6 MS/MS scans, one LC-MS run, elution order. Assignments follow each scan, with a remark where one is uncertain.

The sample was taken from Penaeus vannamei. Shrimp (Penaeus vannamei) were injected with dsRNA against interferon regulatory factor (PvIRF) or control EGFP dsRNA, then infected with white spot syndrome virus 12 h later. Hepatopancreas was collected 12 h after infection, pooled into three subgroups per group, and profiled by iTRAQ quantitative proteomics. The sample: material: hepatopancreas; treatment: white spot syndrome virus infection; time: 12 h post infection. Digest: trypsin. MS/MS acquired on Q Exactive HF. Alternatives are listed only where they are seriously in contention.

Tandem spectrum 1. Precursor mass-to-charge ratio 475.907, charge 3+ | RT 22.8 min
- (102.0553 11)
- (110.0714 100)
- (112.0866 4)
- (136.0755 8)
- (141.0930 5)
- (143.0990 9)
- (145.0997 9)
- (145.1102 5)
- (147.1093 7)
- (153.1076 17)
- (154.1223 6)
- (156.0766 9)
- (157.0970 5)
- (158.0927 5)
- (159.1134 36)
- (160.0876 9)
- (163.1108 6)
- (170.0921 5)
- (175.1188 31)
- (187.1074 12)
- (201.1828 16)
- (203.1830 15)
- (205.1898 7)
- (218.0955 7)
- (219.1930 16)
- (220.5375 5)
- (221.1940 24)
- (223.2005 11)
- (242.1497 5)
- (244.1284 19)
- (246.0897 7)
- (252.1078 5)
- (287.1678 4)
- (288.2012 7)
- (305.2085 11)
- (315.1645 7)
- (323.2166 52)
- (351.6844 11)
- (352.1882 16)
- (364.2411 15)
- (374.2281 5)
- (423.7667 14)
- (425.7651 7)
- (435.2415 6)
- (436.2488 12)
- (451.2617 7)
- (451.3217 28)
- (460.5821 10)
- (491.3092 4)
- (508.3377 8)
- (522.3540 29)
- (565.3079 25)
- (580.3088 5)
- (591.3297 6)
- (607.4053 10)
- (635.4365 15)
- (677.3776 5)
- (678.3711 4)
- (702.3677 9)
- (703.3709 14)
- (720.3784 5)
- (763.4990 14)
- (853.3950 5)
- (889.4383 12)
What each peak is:
102.0553  immonium E
110.0714  immonium H
112.0866  immonium R-17
136.0755  immonium Y
158.0927  y1-17
175.1188  y1
305.2085  intact tag
351.6844  b3^2+
436.2488  b1
451.2617  y3
591.3297  y5-18
702.3677  b3
853.3950  y7
Peptide candidates:
* [+304.2054]-MHEDGTIYR - 90%
Protein match: Valine--tRNA ligase (C7M84_003401, A0A423TN50); Protein positions: 251-259; Neutral mass: 1424.699 Da

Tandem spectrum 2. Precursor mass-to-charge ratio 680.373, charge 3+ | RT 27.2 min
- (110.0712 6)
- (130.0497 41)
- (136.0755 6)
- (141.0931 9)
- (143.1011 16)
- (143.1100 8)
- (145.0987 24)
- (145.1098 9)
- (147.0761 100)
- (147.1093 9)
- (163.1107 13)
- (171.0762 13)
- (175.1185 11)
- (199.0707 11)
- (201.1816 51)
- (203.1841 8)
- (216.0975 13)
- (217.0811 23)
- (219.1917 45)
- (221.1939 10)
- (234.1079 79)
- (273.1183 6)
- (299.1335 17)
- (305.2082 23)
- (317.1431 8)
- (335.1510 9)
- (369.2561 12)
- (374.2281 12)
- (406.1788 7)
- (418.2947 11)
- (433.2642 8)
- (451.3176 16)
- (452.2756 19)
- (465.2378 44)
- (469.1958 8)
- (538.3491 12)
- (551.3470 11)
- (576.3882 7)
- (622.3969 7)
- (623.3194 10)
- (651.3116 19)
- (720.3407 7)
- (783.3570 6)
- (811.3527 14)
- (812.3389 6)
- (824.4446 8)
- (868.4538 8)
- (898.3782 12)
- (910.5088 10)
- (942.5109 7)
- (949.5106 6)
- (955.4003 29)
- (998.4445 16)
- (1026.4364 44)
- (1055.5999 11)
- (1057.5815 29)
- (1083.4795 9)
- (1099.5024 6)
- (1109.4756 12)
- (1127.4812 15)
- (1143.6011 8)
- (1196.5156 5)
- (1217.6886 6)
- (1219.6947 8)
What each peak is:
136.0755  immonium Y
175.1185  y1
369.2561  b1^2+
Peptide candidates:
* [+304.2054]-K[+304.2054]YSYELSEQQR - 50%
Neutral mass: 2038.097 Da

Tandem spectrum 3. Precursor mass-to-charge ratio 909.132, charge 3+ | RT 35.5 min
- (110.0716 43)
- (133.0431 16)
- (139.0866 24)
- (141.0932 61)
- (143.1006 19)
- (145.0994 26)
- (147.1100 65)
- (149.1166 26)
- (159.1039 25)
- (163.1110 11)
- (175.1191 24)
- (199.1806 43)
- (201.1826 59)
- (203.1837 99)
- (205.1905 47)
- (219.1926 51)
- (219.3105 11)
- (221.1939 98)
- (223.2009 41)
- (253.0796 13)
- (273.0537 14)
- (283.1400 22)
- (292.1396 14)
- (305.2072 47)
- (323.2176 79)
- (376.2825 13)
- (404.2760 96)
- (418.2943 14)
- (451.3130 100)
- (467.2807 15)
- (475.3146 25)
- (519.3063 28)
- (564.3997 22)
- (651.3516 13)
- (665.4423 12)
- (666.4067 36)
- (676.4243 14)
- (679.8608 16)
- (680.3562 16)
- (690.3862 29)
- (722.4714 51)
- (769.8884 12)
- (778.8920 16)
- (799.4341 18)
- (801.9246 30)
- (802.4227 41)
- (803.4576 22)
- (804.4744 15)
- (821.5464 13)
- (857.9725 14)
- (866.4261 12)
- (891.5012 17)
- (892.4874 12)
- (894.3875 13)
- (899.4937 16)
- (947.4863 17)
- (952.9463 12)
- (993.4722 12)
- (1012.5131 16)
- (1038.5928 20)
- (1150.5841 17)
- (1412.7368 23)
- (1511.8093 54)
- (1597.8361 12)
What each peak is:
110.0716  immonium H
133.0431  immonium C(cam)
418.2943  b1
451.3130  y1
564.3997  y2
665.4423  y3
722.4714  y4
769.8884  b12-18^2+
778.8920  b12^2+
821.5464  y5
952.9463  b15^2+
993.4722  b16-18^2+
1038.5928  y7
Peptide candidates:
* [+304.2054]-LLDNEGDHVTSAMGC[+57.0215]VGTIK[+304.2054] - 90%
Protein match: Beta-glucuronidase (C7M84_000858, A0A3R7SXU2); Protein positions: 254-273; Neutral mass: 2724.374 Da

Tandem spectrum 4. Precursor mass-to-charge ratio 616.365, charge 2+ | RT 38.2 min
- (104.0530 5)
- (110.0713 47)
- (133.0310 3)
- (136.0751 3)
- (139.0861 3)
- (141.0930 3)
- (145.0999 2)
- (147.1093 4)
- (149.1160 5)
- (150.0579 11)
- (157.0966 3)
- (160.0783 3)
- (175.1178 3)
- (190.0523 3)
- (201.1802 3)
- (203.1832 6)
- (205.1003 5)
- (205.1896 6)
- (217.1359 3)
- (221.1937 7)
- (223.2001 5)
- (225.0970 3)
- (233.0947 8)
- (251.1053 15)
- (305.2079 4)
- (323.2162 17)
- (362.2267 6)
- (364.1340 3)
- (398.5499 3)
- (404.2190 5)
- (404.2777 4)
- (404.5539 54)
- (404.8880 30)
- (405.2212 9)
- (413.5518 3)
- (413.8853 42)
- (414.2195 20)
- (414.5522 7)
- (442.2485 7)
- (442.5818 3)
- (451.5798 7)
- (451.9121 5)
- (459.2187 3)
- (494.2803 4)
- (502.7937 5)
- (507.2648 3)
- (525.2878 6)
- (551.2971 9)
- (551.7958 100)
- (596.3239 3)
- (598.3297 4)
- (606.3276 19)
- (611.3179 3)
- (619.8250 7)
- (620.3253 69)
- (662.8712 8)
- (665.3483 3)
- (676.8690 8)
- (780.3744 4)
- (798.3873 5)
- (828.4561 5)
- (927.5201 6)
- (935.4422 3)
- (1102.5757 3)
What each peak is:
175.1178  y1
404.2777  b1
828.4561  y8
Peptide candidates:
* [+304.2054]-VAELVSPGR - 40%
* [+304.2054]-SARAGGRPR - 10%
Another sequence also explains some of the peaks.
Neutral mass: 1230.715 Da

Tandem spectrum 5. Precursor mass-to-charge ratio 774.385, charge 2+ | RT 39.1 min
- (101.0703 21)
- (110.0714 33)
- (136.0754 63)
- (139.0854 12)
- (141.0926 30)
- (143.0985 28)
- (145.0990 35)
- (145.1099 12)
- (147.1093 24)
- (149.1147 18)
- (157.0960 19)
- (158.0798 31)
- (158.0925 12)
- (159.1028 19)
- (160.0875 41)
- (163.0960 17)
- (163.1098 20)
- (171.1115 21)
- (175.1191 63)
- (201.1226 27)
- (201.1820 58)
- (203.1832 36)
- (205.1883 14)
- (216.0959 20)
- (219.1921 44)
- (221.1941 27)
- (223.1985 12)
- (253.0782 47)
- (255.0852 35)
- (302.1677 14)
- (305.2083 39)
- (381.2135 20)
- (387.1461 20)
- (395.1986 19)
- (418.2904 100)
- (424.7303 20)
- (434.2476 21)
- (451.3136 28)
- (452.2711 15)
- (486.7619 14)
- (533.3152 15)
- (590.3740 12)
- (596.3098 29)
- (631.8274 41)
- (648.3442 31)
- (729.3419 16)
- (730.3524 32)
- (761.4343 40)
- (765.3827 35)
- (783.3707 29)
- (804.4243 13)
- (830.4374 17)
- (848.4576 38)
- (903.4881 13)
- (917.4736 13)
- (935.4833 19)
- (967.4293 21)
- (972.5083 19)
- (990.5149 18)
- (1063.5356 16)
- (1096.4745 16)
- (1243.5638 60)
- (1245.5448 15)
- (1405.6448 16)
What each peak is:
101.0703  immonium Q
136.0754  immonium Y
158.0925  y1-17
175.1191  y1
305.2083  intact tag
395.1986  y3
452.2711  b1
765.3827  y6
783.3707  b4
967.4293  y8
1096.4745  y9
Peptide candidates:
* [+304.2054]-FESDIQEYGR - 99%
Protein match: Exocyst complex component 2 (C7M84_010905, A0A423T321); Protein positions: 223-232; Neutral mass: 1546.755 Da

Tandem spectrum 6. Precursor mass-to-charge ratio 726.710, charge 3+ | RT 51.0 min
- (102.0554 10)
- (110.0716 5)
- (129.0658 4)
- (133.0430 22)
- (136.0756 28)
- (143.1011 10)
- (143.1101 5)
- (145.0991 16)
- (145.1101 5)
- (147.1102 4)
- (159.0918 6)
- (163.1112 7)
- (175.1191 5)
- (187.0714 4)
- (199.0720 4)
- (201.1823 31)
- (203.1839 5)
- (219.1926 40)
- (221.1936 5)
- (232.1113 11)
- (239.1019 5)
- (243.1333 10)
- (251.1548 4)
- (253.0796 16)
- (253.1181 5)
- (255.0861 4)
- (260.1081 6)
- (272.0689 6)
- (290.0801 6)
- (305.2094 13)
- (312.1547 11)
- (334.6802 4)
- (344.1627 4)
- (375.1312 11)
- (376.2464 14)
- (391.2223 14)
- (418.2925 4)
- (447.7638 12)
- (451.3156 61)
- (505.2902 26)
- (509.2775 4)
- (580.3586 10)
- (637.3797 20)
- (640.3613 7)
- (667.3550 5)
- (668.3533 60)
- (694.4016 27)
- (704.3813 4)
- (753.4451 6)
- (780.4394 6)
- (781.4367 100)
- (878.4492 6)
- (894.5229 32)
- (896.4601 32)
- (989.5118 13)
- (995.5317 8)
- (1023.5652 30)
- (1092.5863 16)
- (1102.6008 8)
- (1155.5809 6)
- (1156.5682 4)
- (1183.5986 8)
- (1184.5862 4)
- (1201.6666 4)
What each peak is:
102.0554  immonium E
133.0430  immonium C(cam)
136.0756  immonium Y
187.0714  GE internal
232.1113  C[+57.0215]V-28 internal
243.1333  LE internal
260.1081  C[+57.0215]V internal
272.0689  EC[+57.0215]-18 internal
290.0801  EC[+57.0215] internal
305.2094  intact tag
375.1312  C[+57.0215]VD internal
376.2464  b1
391.2223  y5^2+
451.3156  y1
505.2902  b2
580.3586  y2
637.3797  y3
640.3613  a3
668.3533  b3
694.4016  y4
753.4451  a4
781.4367  b4
878.4492  y6-18
894.5229  b5
896.4601  y6
995.5317  y7
1023.5652  b6
1183.5986  b7
Peptide candidates:
* [+304.2054]-AEYILEC[+57.0215]VDSGGEK[+304.2054] - 99%
Protein match: Dystroglycan 1 (C7M84_010936, A0A3R7M210); Protein positions: 695-708; Neutral mass: 2177.108 Da